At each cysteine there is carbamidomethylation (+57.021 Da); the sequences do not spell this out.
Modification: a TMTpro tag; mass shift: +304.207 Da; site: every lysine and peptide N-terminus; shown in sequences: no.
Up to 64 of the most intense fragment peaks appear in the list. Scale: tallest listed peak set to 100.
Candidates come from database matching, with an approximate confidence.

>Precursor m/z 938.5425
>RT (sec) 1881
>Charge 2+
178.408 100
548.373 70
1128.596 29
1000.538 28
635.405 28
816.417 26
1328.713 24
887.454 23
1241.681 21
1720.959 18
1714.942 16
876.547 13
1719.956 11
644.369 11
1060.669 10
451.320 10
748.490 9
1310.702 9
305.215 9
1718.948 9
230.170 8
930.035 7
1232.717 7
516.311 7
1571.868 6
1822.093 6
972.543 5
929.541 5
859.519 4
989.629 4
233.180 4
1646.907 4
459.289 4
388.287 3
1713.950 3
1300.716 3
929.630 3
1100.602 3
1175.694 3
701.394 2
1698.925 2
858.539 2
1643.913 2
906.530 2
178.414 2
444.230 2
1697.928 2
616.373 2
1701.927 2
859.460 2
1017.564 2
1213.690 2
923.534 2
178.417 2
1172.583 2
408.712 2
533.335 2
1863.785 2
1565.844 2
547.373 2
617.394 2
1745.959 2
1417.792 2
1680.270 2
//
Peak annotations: 305.22: intact tag; 451.32: y1; 459.29: b2; 516.31: b3; 548.37: y2; 616.37: a4; 617.39: y3-H2O; 635.41: y3; 644.37: b4; 701.39: b5; 748.49: y4; 816.42: b6; 858.54: y5-H2O; 859.46: a7; 859.52: y5-NH3; 876.55: y5; 887.45: b7; 929.54: parent-H2O^2+; 930.04: parent-NH3^2+; 972.54: a8; 989.63: y6; 1000.54: b8; 1060.67: y7; 1100.60: a9; 1128.60: b9; 1175.69: y8; 1213.69: a10; 1232.72: y9; 1241.68: b10; 1300.72: a11; 1310.70: b11-H2O; 1328.71: b11; 1417.79: y11
Interpretation: PGGQGDAIQLSPK (0.99)
Modified residues: only the fixed ones
Calculated monoisotopic mass: 1875.0711 Da
Precursor mass error: -0.4 ppm
Intensity explained: 63%
Cleavages seen: 11 of 12
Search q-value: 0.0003
From protein: Rho guanine nucleotide exchange factor 16 (ARHGEF16, Q5VV41)
Location: 164-176
Taxon: Homo sapiens
Order not shown by the fragments: P1-G2

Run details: Sample: Homo sapiens. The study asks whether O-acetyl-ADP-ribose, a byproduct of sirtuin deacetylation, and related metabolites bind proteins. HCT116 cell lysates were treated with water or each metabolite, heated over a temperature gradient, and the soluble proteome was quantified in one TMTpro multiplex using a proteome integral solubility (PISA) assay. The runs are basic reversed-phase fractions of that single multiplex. Conditions of this sample: strain: HCT116; material: cell lysate; extract: soluble fraction after 48-58 °C heat gradient; multiplexed treatments: water control, O-acetyl-ADP-ribose, ADP-ribose, nicotinamide, NAD, AMP (1 mM each). Digestion: trypsin. Instrument: Orbitrap Fusion Lumos; fragmentation: HCD.